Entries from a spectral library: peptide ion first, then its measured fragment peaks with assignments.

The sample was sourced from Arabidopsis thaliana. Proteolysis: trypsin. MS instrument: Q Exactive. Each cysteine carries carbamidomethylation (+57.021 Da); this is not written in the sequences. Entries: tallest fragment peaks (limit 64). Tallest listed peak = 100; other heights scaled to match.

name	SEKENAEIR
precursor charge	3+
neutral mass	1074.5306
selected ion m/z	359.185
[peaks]
mass=732.36, height=6
mass=731.38, height=24 y6
mass=714.34, height=12 y6-NH3
mass=602.32, height=15 y5
mass=588.26, height=7 b5
mass=585.30, height=5 y5-NH3
mass=569.21, height=5
mass=548.30, height=23
mass=518.28, height=14
mass=517.26, height=14
mass=501.38, height=5
mass=498.28, height=8
mass=497.28, height=6
mass=488.28, height=22 y4
mass=476.23, height=8
mass=474.22, height=7 b4
mass=430.23, height=9 y7++
mass=418.24, height=14
mass=417.25, height=50 y3
mass=405.20, height=4
mass=400.23, height=6 y3-NH3
mass=399.23, height=23 y3-H2O
mass=387.18, height=8 int EKE
mass=342.21, height=5
mass=330.20, height=6
mass=327.17, height=5 b3-H2O
mass=324.20, height=5
mass=288.20, height=95 y2
mass=276.15, height=13
mass=271.17, height=7 y2-NH3
mass=258.14, height=16 int EK
mass=246.18, height=13
mass=240.13, height=19 int EK-H2O
mass=222.12, height=4
mass=217.08, height=7 b2
mass=215.14, height=6
mass=213.16, height=6
mass=201.09, height=14 int AE
mass=197.13, height=8
mass=195.11, height=4
mass=189.09, height=26 a2
mass=188.10, height=6
mass=187.14, height=4
mass=185.17, height=27
mass=185.13, height=7
mass=175.12, height=100 y1
mass=173.09, height=27 b3++
mass=171.15, height=4
mass=171.11, height=5
mass=171.08, height=14
mass=159.08, height=4
mass=158.09, height=17 y1-NH3
mass=157.13, height=6
mass=155.08, height=7
mass=154.05, height=8
mass=147.11, height=75
mass=143.12, height=20
mass=130.09, height=26
mass=129.10, height=92
mass=129.07, height=4
mass=126.06, height=20
mass=120.08, height=19
ID confidence: very high, 99%